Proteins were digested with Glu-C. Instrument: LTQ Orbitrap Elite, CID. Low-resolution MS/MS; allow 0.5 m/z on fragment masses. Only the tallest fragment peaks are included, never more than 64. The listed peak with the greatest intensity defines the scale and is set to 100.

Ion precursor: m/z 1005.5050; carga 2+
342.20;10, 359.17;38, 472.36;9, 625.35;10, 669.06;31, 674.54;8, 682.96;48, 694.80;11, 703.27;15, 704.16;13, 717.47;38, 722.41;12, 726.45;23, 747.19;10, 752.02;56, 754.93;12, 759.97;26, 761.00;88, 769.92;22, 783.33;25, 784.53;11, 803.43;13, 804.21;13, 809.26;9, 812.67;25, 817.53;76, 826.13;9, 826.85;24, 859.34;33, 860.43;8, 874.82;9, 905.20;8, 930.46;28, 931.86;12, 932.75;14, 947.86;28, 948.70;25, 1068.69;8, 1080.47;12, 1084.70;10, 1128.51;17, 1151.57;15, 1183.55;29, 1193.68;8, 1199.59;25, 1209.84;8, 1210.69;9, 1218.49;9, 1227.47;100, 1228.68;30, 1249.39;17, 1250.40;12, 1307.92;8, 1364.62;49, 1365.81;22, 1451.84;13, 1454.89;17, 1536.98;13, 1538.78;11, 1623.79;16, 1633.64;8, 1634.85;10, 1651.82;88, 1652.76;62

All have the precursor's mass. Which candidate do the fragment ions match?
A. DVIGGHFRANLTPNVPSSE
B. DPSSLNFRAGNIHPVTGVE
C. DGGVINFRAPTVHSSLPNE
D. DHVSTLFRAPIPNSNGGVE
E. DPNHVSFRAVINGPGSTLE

Candidate C, DGGVINFRAPTVHSSLPNE.

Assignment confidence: confident
Assignments:
b12	1227.47
b16	1651.82
b16+i	1652.76
b13	1364.62
b13^2	682.96
y3	359.17
b8	859.34
b9	930.46
y18^2	947.86
y7	783.33
b14^2	726.45
b15^2	769.92
b13+i	1365.81
y13	1454.89
b11	1128.51
b7	703.27
y11	1151.57
b14	1451.84
y10	1080.47
b15	1538.78
b16-17	1634.85
b12-17	1210.69
y4	472.36
b8+i	860.43